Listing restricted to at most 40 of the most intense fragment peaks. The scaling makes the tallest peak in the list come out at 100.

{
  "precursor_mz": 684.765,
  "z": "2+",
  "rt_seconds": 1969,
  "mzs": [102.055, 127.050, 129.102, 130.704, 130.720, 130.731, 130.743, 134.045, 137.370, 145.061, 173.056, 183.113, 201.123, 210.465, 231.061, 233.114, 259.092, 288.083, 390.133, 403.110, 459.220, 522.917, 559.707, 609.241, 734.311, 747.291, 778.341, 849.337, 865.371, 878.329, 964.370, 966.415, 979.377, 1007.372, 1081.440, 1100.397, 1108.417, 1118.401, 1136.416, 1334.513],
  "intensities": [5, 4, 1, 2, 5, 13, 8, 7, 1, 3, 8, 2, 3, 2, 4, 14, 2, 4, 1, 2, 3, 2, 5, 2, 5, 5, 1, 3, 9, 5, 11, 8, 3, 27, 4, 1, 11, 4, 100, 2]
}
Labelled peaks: 134.045: y1, 233.114: y2, 778.341: y6, 865.371: y7, 966.415: y8, 1081.440: y9, 173.056: b2, 288.083: b3, 403.110: b4, 747.291: b7, 878.329: b8, 1007.372: b9, 1136.416: b10, 1118.401: b10-H2O, 559.707: b10-H2O 2+, 609.241: b11-H2O 2+, 145.061: a2, 979.377: a9, 1108.417: a10, 231.061: int(DD), 259.092: int(EE), 390.133: int(MEE), 102.055: imm. E
Rank 1: GDDDTSRMEEVD - secure
Molecular formula: C51H81N15O27S | Calculated mass: 1367.5147 Da | Share of listed intensity explained: 77% | Cleavages seen: 10 of 11 | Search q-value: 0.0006 | From protein: Heat shock protein HSP 90-alpha (HSP90AA1, P07900) | Precursor neutral mass: 1367.515 Da | Order not fixed by the main ion series: G1-D2

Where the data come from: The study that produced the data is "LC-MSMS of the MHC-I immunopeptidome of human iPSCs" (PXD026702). The sample is from Homo sapiens. Experimental condition: strain: Fibro-iPSC; material: cells; treatment: untreated; extract: MHC class I immunoprecipitation (W6/32). Digestion: none; peptides measured without protease treatment. Mass spectrometer used: Q Exactive HF.